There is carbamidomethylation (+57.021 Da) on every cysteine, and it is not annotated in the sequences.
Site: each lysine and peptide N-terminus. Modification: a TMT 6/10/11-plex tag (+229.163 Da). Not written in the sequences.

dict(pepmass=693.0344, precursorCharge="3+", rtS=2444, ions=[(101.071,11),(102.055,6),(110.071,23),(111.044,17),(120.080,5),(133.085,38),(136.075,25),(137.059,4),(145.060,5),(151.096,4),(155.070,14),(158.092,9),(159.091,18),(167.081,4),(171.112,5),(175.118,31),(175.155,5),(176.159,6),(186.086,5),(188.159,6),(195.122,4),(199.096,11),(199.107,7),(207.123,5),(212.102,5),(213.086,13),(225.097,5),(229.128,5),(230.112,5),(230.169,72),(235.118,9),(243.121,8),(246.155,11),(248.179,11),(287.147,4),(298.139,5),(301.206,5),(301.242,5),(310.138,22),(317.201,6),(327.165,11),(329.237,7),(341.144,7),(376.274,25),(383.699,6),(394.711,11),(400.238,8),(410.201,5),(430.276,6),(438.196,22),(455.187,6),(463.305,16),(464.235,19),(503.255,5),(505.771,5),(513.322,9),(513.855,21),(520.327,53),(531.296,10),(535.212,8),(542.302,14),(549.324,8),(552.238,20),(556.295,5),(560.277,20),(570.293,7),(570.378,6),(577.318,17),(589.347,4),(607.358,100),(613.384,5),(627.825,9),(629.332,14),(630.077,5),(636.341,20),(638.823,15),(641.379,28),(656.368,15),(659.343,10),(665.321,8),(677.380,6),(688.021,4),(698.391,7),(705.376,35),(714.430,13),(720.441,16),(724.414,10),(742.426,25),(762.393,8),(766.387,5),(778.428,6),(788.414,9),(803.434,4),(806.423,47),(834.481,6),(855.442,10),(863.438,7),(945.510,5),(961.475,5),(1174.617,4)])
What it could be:
- SM[+15.9949]LQTPPDQNLSGSK - 99%
Error: -5.4 ppm
Explained intensity: 52%
Bonds covered: 12 of 14
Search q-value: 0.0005
Organism: Mus musculus
Residues the ladder does not order: P7-Q9
Explained peaks: 376.274 = y1+ +K, 463.305 = y2+ +S, 520.327 = y3+ +G, 607.358 = y4+ +S, 720.441 = y5+ +L, 834.481 = y6+ +N, 1174.617 = y9+ +PDQ, 636.341 = y10++ +P, 317.201 = b1+ +S, 464.235 = b2+ +M[+15.9949], 577.318 = b3+ +L, 705.376 = b4+ +Q, 806.423 = b5+ +T, 589.347 = y4-H2O+, 945.510 = y7-NH3+, 627.825 = y10-NH3++, 400.238 = b2-CH4SO+, 513.322 = b3-CH4SO+, 641.379 = b4-CH4SO+, 742.426 = b5-CH4SO+, 788.414 = b5-H2O+, 549.324 = a3+, 677.380 = a4+, 778.428 = a5+, 310.138 = internal PPD, 327.165 = internal QTP, 341.144 = internal PDQ, 438.196 = internal PPDQ, 455.187 = internal PDQN, 552.238 = internal PPDQN, 665.321 = internal PPDQNL, 101.071 = Q immonium, 230.169 = cleaved tag

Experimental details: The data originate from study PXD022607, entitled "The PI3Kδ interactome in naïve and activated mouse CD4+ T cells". The sample analysed here came from Mus musculus. Sample details: material: CD4+ T cell blasts; extract: streptavidin affinity purification; mixed: p110δ-AviTag vs control pull-down, unstimulated vs TCR-stimulated. The sample was digested using trypsin. The fragmentation method was HCD, and the measurements were made on Q Exactive Plus.